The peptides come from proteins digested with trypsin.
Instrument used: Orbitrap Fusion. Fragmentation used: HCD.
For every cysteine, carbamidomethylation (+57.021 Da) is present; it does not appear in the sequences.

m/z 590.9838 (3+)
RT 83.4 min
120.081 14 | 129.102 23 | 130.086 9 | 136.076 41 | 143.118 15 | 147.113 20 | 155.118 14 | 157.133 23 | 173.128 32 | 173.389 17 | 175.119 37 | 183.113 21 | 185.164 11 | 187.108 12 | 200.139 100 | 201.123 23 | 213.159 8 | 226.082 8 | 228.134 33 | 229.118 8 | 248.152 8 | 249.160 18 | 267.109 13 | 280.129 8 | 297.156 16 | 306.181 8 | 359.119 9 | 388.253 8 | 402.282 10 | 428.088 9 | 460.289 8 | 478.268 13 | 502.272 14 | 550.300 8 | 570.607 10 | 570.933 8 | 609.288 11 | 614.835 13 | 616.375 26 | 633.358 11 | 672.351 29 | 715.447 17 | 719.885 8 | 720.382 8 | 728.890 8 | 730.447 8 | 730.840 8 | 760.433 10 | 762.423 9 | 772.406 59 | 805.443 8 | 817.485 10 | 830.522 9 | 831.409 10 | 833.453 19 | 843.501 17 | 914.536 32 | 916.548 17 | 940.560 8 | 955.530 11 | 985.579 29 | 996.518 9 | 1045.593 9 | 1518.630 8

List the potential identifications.
NLSIDDQAAQVDVVKR
How sure: 99%
Could also be: none found

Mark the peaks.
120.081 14 ? | 129.102 23 ? | 130.086 9 ? | 136.076 41 ? | 143.118 15 ? | 147.113 20 ? | 155.118 14 ? | 157.133 23 ? | 173.128 32 LS-CO internal | 173.389 17 ? | 175.119 37 y1 | 183.113 21 LS-H2O internal | 185.164 11 ? | 187.108 12 ? | 200.139 100 a2 | 201.123 23 LS internal | 213.159 8 ? | 226.082 8 ? | 228.134 33 b2 | 229.118 8 ID internal | 248.152 8 ? | 249.160 18 ? | 267.109 13 ? | 280.129 8 ? | 297.156 16 b3-H2O | 306.181 8 ? | 359.119 9 DDQ internal | 388.253 8 ? | 402.282 10 y3 | 428.088 9 ? | 460.289 8 ? | 478.268 13 ? | 502.272 14 ? | 550.300 8 ? | 570.607 10 ? | 570.933 8 ? | 609.288 11 ? | 614.835 13 y11++ | 616.375 26 y5 | 633.358 11 ? | 672.351 29 y12++ | 715.447 17 y6 | 719.885 8 y13-H2O++ | 720.382 8 y13-NH3++ | 728.890 8 y13++ | 730.447 8 ? | 730.840 8 ? | 760.433 10 ? | 762.423 9 ? | 772.406 59 y14++ | 805.443 8 ? | 817.485 10 ? | 830.522 9 ? | 831.409 10 ? | 833.453 19 ? | 843.501 17 y7 | 914.536 32 y8 | 916.548 17 ? | 940.560 8 ? | 955.530 11 ? | 985.579 29 y9 | 996.518 9 ? | 1045.593 9 ? | 1518.630 8 ?

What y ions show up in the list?
y1, y3, y5, y6, y7, y8, y9, y11, y12, y13 and y14.

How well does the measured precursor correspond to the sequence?
The theoretical m/z is 590.9830, which gives an error of +1.4 ppm.

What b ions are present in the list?
b2.

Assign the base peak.
mz=200.139; ion=a2; description=the first 2 residues (NL), charge 1+, minus CO